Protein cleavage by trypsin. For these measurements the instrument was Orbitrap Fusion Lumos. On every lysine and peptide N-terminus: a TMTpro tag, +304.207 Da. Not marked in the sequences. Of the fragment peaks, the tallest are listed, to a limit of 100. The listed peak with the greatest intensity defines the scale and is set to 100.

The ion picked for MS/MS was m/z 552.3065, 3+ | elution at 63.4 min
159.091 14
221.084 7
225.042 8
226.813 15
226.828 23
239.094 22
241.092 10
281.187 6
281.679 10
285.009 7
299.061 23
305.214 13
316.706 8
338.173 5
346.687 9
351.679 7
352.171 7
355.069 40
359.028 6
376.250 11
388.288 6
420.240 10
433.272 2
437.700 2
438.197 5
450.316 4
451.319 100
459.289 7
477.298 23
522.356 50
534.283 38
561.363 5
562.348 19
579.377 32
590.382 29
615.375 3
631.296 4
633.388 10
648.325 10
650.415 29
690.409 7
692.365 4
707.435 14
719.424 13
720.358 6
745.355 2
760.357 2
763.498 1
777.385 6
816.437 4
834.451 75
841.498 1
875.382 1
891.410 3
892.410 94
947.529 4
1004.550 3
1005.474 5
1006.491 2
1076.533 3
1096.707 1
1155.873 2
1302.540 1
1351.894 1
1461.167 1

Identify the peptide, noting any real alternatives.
{"DNWGDLAQK": "99%"}

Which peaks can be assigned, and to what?
451.32	y1
892.41	b5
534.28	b2
579.38	y2
650.42	y3
562.35	y2-17
159.09	immonium W
305.21	intact tag
420.24	b1
281.68	y2-17^2
633.39	y3-17
777.39	b4
720.36	b3
561.36	y2-18
692.37	a3
1076.53	b7
760.36	b4-17
875.38	b5-17
763.50	y4
Probable second peptide in the scan: ATLEDLGQAK/3 at m/z 551.99, with b2 477.30, y2 522.36, b3 590.38, y4 707.44, b4 719.42, b5 834.45, b6 947.53, b7 1004.55